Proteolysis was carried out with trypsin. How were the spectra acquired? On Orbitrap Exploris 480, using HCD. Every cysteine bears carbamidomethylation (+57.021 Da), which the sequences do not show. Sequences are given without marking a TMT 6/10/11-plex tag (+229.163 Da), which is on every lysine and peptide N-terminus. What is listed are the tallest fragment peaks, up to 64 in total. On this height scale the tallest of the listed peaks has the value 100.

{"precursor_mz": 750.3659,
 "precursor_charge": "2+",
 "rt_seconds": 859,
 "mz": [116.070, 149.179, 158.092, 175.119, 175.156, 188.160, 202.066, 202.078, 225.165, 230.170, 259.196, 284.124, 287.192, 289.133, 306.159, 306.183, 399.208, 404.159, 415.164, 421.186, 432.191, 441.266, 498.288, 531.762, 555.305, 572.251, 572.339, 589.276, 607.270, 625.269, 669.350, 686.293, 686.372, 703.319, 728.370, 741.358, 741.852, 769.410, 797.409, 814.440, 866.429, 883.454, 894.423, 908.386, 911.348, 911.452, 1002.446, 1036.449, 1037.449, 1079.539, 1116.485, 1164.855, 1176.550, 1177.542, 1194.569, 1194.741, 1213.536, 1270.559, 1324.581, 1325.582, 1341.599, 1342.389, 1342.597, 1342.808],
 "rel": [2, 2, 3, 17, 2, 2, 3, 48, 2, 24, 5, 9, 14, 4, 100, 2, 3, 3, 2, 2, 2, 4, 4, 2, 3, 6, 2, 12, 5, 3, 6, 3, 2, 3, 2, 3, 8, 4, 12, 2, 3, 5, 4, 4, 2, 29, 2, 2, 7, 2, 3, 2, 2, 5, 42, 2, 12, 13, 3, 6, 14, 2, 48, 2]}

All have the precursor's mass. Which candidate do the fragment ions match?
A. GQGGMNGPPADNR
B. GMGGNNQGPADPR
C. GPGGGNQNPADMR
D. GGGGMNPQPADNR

C.

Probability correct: 0.99
Annotated peaks:
ion	m/z
y2	306.159
b11	1194.569
b8	911.452
cleaved tag	230.170
y1	175.119
b1	287.192
y12	1213.536
y5	589.276
b7	797.409
int(PAD)	284.124
prec-NH3^2	741.852
b6	669.350
y5-NH3	572.251
b11-NH3	1177.542
a1	259.196
y12^2	607.270
a8	883.454
y2-NH3	289.133
a7	769.410
b4	498.288
b3	441.266
b8-NH3	894.423
y1-NH3	158.092
y6	703.319
b5	555.305
y3-NH3	404.159
y11	1116.485
y6-NH3	686.293
prec-H2O^2	741.358
b11-H2O	1176.550
y3	421.186
b10	1079.539
int(PADM)	415.164
y9	1002.446